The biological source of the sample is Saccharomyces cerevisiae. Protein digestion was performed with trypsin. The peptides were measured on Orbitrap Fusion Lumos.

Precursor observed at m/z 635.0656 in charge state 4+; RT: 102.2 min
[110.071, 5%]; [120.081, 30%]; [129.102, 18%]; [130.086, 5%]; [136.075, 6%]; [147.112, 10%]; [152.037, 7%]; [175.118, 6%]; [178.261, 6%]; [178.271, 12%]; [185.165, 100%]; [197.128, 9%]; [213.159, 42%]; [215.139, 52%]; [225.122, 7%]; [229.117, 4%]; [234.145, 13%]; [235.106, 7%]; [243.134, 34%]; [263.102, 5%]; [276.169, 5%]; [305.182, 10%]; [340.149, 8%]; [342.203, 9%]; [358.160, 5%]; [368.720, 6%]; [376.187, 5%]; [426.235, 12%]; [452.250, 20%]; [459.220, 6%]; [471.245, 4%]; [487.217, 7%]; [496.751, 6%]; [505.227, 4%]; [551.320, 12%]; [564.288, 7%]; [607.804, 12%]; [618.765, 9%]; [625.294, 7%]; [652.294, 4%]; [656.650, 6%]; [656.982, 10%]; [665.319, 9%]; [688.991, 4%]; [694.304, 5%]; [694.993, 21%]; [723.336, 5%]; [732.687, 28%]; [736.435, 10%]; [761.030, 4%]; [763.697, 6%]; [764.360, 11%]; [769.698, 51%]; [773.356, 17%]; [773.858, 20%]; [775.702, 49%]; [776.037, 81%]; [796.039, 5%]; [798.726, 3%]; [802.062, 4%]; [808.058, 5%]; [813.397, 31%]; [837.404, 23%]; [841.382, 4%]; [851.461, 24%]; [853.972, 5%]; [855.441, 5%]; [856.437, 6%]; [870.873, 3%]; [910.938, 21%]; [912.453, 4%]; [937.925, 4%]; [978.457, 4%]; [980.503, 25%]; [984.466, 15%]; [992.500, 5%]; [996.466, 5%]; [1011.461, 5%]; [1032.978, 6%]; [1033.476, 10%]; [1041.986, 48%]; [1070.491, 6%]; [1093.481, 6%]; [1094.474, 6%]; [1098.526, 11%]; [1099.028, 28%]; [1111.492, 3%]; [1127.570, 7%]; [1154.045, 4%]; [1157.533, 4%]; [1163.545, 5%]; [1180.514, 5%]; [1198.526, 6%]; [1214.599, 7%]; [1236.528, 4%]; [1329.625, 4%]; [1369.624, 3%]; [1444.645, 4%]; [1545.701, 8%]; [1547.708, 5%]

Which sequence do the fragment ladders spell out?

The precursor, m/z 635.0656 with charge state 4+, has neutral mass 2536.233 Da.

The y series goes from the C-terminus, and its starting value is water plus a proton (19.018):
y1 147.112: +128.094 = K
y2 234.145: +87.033 = S
y3 305.182: +71.037 = A
y4 452.250: +147.068 = F
y5 551.320: +99.070 = V
y 736.435: +185.115 = maybe G + K; order not shown
y 851.461: +115.026 = D
y 980.503: +129.042 = E
y 1127.570: +147.067 = F
y 1214.599: +87.029 = S
y 1329.625: +115.026 = D
y 1444.645: +115.020 = D
y 1545.701: +101.056 = T
From the last y ion to the whole peptide (MH+): 991.54 = a gap, left open

We read the b series from the N-terminus, starting from a proton (1.007):
b2 213.159: +212.152 = maybe L/I + V; order not shown
b3 342.203: +129.044 = E

Across the two ladders, b 342.203 to the complement of y 1545.701: 650.34 = a gap, left open

Combined: <212.152>E<650.34>TDDSFED<185.115>VFASK. These steps give only the mass of each gap.

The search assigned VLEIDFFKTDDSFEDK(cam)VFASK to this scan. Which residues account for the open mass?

- VL: calculated 212.152, observed 212.152
- IDFFK: calculated 650.343, observed 650.34
- K(cam): calculated 185.116, observed 185.115
The peptide's calculated mass is 2536.237 Da.

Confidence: very likely
Peak labels:
- y1, 147.112
- y2, 234.145
- y3, 305.182
- y4, 452.250
- y5, 551.320
- y6, 736.435
- y6(2+), 368.720
- y7, 851.461
- y7(2+), 426.235
- y8, 980.503
- y9, 1127.570
- y9(2+), 564.288
- y10, 1214.599
- y10(2+), 607.804
- y11, 1329.625
- y11(2+), 665.319
- y12, 1444.645
- y13, 1545.701
- y13(2+), 773.356
- y14(2+), 837.404
- y15(2+), 910.938
- y16(2+), 984.466
- y16(3+), 656.650
- y17(2+), 1041.986
- y17(3+), 694.993
- y18(2+), 1098.526
- y18(3+), 732.687
- y19(3+), 775.702
- y20(3+), 813.397
- b2, 213.159
- b3, 342.203
- y1-H2O, 129.102
- y1-NH3, 130.086
- y17-H2O(2+), 1032.978
- y17-NH3(2+), 1033.476
- y19-H2O(2+), 1154.045
- a2, 185.165
- internal-LE-CO, 215.139
- internal-LE-H2O, 225.122
- internal-ID, 229.117
- internal-SF, 235.106
- internal-LE, 243.134
- internal-DF, 263.102
- internal-FK, 276.169
- internal-EID-H2O, 340.149
- internal-EID, 358.160
- internal-IDF, 376.187
- internal-LEID, 471.245
- internal-EIDF, 505.227
- F immonium, 120.081
- y16(3+) isotope, 656.982
- y13(2+) isotope, 773.858
- y19(3+) isotope, 776.037
- y18(2+) isotope, 1099.028